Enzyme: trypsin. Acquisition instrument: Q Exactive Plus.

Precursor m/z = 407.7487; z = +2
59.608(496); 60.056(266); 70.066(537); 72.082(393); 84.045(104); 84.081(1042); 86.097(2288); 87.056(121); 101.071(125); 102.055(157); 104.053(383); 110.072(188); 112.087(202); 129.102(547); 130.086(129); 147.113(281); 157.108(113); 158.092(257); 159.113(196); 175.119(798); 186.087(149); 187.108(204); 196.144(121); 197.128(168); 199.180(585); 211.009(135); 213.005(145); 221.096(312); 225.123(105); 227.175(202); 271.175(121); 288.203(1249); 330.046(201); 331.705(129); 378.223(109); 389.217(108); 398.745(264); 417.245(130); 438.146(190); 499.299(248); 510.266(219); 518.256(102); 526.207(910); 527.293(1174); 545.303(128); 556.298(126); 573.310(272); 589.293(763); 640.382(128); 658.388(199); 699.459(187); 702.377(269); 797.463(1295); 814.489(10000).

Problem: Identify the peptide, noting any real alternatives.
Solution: RIAGELR [0.98]

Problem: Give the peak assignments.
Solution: imm E-H2O (84.045), imm L/I (86.097), imm E (102.055), imm R-NH3 (112.087), y1-H2O (157.108), y1-NH3 (158.092), y1 (175.119), y2-NH3 (271.175), y2 (288.203), precursor-H2O++ (398.745), y3 (417.245), a5 (499.299), b5-NH3 (510.266), b5 (527.293), y5 (545.303), b6 (640.382), y6 (658.388), precursor (814.489)

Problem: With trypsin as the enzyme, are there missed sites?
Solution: The count is 1, after R1.

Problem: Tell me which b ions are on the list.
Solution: b5 and b6.

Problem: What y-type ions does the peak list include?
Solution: y1, y2, y3, y5 and y6.